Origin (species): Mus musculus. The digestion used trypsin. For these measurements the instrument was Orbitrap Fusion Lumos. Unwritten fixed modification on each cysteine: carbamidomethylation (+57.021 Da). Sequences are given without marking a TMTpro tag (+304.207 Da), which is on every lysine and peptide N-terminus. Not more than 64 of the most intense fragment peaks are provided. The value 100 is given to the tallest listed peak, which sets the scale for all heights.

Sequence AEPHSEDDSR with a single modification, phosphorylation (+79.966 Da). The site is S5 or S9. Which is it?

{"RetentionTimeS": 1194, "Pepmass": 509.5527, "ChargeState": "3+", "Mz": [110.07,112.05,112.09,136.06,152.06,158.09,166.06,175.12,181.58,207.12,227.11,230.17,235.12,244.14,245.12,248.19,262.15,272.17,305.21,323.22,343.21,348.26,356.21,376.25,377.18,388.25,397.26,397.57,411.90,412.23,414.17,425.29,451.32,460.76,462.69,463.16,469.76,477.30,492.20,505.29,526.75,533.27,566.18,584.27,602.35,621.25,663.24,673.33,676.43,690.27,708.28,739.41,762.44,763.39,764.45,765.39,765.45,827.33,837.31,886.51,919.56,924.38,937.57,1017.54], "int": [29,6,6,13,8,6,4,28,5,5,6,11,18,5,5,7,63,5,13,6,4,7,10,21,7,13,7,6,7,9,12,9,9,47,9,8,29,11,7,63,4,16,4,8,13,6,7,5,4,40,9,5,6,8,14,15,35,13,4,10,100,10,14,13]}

The site is S5: AEPHS(+79.97)EDDSR. Take y(2) at 262.15, y(3) at 377.18 and y(4) at 492.20: this evidence fits S5 and not S9.

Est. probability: 99%
Marked peaks: {"imm(H)": 110.07, "imm(R-NH3)": 112.09, "y(1)-NH3": 158.09, "y(1)": 175.12, "PH-CO internal": 207.12, "PH internal": 235.12, "y(2)-H2O": 244.14, "y(2)-NH3": 245.12, "y(2)": 262.15, "intact tag": 305.21, "a(1)": 348.26, "b(1)": 376.25, "y(3)": 377.18, "y(7)-H3PO4++": 414.17, "y(8)-H3PO4++": 462.69, "y(7)++": 463.16, "a(2)": 477.30, "y(4)": 492.20, "b(2)": 505.29, "b(7)-H3PO4++": 526.75, "b(8)-H3PO4++": 584.27, "b(3)": 602.35, "y(5)": 621.25, "y(6)-H3PO4": 690.27, "b(4)": 739.41, "y(7)-H3PO4": 827.33, "y(8)-H3PO4": 924.38}